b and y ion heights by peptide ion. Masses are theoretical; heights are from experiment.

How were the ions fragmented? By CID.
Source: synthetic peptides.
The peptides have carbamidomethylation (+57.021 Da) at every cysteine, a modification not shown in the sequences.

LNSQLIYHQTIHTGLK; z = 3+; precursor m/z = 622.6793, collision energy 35
Mz 228.134 Int 70 = b(2)
Mz 315.166 Int 20 = b(3)
Mz 418.266 Int 10 = y(4)
Mz 443.225 Int 20 = b(4)
Mz 449.261 Int 10 = y(8)²⁺
Mz 517.791 Int 60 = y(9)²⁺
Mz 549.291 Int 10 = b(9)²⁺
Mz 555.325 Int 30 = y(5)
Mz 556.309 Int 30 = b(5)
Mz 599.322 Int 140 = y(10)²⁺
Mz 599.814 Int 90 = b(10)²⁺
Mz 655.864 Int 230 = y(11)²⁺
Mz 656.356 Int 40 = b(11)²⁺
Mz 668.409 Int 30 = y(6)
Mz 669.393 Int 30 = b(6)
Mz 712.406 Int 240 = y(12)²⁺
Mz 724.886 Int 10 = b(12)²⁺
Mz 769.457 Int 30 = y(7)
Mz 776.436 Int 160 = y(13)²⁺
Mz 803.920 Int 10 = b(14)²⁺
Mz 819.952 Int 999 = y(14)²⁺
Mz 860.462 Int 50 = b(15)²⁺
Mz 876.973 Int 220 = y(15)²⁺
Mz 897.515 Int 10 = y(8)

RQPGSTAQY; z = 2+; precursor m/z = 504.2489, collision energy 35
Mz 182.081 Int 200 = y(1)
Mz 285.167 Int 589 = b(2)
Mz 310.140 Int 180 = y(2)
Mz 349.683 Int 210 = b(7)²⁺
Mz 381.177 Int 40 = y(3)
Mz 382.220 Int 10 = b(3)
Mz 413.712 Int 999 = b(8)²⁺
Mz 439.241 Int 40 = b(4)
Mz 482.225 Int 100 = y(4)
Mz 526.273 Int 130 = b(5)
Mz 569.257 Int 20 = y(5)
Mz 627.321 Int 140 = b(6)
Mz 698.358 Int 480 = b(7)
Mz 723.331 Int 539 = y(7)
Mz 826.417 Int 649 = b(8)

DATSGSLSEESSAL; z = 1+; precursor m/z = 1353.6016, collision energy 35
Mz 632.289 Int 46 = b(7)
Mz 635.288 Int 31 = y(6)
Mz 719.321 Int 61 = b(8)
Mz 722.320 Int 77 = y(7)
Mz 835.404 Int 31 = y(8)
Mz 848.363 Int 92 = b(9)
Mz 922.436 Int 15 = y(9)
Mz 977.406 Int 307 = b(10)
Mz 979.458 Int 77 = y(10)
Mz 1064.438 Int 230 = b(11)
Mz 1066.490 Int 61 = y(11)
Mz 1151.470 Int 338 = b(12)
Mz 1167.538 Int 123 = y(12)
Mz 1222.507 Int 999 = b(13)
Mz 1238.575 Int 61 = y(13)

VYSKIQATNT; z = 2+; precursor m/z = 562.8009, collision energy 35
Mz 234.108 Int 250 = y(2)
Mz 263.139 Int 310 = b(2)
Mz 335.156 Int 130 = y(3)
Mz 350.171 Int 80 = b(3)
Mz 388.219 Int 310 = y(7)²⁺
Mz 395.727 Int 30 = b(7)²⁺
Mz 406.193 Int 470 = y(4)
Mz 446.250 Int 40 = b(8)²⁺
Mz 478.266 Int 130 = b(4)
Mz 503.272 Int 529 = b(9)²⁺
Mz 513.267 Int 160 = y(9)²⁺
Mz 534.252 Int 220 = y(5)
Mz 591.350 Int 200 = b(5)
Mz 647.336 Int 80 = y(6)
Mz 719.409 Int 909 = b(6)
Mz 775.431 Int 90 = y(7)
Mz 790.446 Int 380 = b(7)
Mz 862.463 Int 999 = y(8)
Mz 891.493 Int 440 = b(8)
Mz 1005.536 Int 20 = b(9)
Mz 1025.526 Int 20 = y(9)

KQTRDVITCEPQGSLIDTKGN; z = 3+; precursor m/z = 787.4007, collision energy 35
Mz 315.172 Int 10 = b(5)²⁺
Mz 318.177 Int 50 = y(3)
Mz 358.208 Int 20 = b(3)
Mz 364.706 Int 20 = b(6)²⁺
Mz 419.225 Int 280 = y(4)
Mz 421.248 Int 70 = b(7)²⁺
Mz 424.230 Int 10 = y(8)²⁺
Mz 471.772 Int 60 = b(8)²⁺
Mz 514.310 Int 30 = b(4)
Mz 516.770 Int 70 = y(10)²⁺
Mz 534.252 Int 290 = y(5)
Mz 551.787 Int 110 = b(9)²⁺
Mz 565.296 Int 589 = y(11)²⁺
Mz 616.309 Int 719 = b(10)²⁺
Mz 629.337 Int 170 = b(5)
Mz 647.336 Int 280 = y(6)
Mz 664.835 Int 170 = b(11)²⁺
Mz 709.833 Int 40 = y(13)²⁺
Mz 728.405 Int 390 = b(6)
Mz 757.375 Int 230 = b(13)²⁺
Mz 760.420 Int 340 = y(7)
Mz 800.891 Int 90 = b(14)²⁺
Mz 816.898 Int 20 = y(15)²⁺
Mz 841.489 Int 280 = b(7)
Mz 847.452 Int 150 = y(8)
Mz 857.433 Int 460 = b(15)²⁺
Mz 866.433 Int 60 = y(16)²⁺
Mz 904.473 Int 420 = y(9)
Mz 913.975 Int 689 = b(16)²⁺
Mz 923.946 Int 90 = y(17)²⁺
Mz 942.537 Int 90 = b(8)
Mz 971.489 Int 999 = b(17)²⁺
Mz 1001.997 Int 50 = y(18)²⁺
Mz 1022.012 Int 440 = b(18)²⁺
Mz 1032.532 Int 50 = y(10)
Mz 1052.521 Int 70 = y(19)²⁺
Mz 1086.060 Int 280 = b(19)²⁺
Mz 1102.567 Int 50 = b(9)
Mz 1114.571 Int 190 = b(20)²⁺
Mz 1116.550 Int 210 = y(20)²⁺
Mz 1129.585 Int 579 = y(11)
Mz 1231.610 Int 519 = b(10)
Mz 1258.627 Int 40 = y(12)
Mz 1418.658 Int 30 = y(13)
Mz 1519.706 Int 40 = y(14)

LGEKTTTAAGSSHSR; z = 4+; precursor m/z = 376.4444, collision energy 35
Mz 171.113 Int 30 = b(2)
Mz 234.449 Int 30 = y(7)³⁺
Mz 243.625 Int 10 = y(4)²⁺
Mz 258.128 Int 50 = y(8)³⁺
Mz 262.151 Int 20 = y(2)
Mz 287.141 Int 20 = y(5)²⁺
Mz 291.811 Int 60 = y(9)³⁺
Mz 300.155 Int 10 = b(3)
Mz 315.676 Int 190 = b(6)²⁺
Mz 325.493 Int 10 = y(10)³⁺
Mz 351.170 Int 350 = y(7)²⁺
Mz 359.176 Int 20 = y(11)³⁺
Mz 366.200 Int 40 = b(7)²⁺
Mz 386.688 Int 250 = y(8)²⁺
Mz 399.210 Int 20 = y(3)
Mz 401.719 Int 60 = b(8)²⁺
Mz 428.250 Int 30 = b(4)
Mz 437.237 Int 130 = b(9)²⁺
Mz 444.888 Int 140 = y(13)³⁺
Mz 463.895 Int 999 = y(14)³⁺
Mz 465.748 Int 10 = b(10)²⁺
Mz 486.242 Int 20 = y(4)
Mz 487.736 Int 20 = y(10)²⁺
Mz 529.298 Int 10 = b(5)
Mz 538.260 Int 20 = y(11)²⁺
Mz 630.346 Int 50 = b(6)
Mz 731.393 Int 20 = b(7)

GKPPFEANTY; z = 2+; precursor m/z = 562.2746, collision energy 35
Mz 182.081 Int 50 = y(1)
Mz 186.124 Int 270 = b(2)
Mz 283.176 Int 50 = b(3)
Mz 380.229 Int 20 = b(4)
Mz 397.172 Int 20 = y(3)
Mz 421.214 Int 20 = b(8)²⁺
Mz 468.209 Int 20 = y(4)
Mz 471.738 Int 160 = b(9)²⁺
Mz 527.298 Int 40 = b(5)
Mz 533.764 Int 10 = y(9)²⁺
Mz 597.251 Int 20 = y(5)
Mz 656.340 Int 60 = b(6)
Mz 727.377 Int 40 = b(7)
Mz 841.373 Int 60 = y(7)
Mz 938.425 Int 999 = y(8)
Mz 942.468 Int 120 = b(9)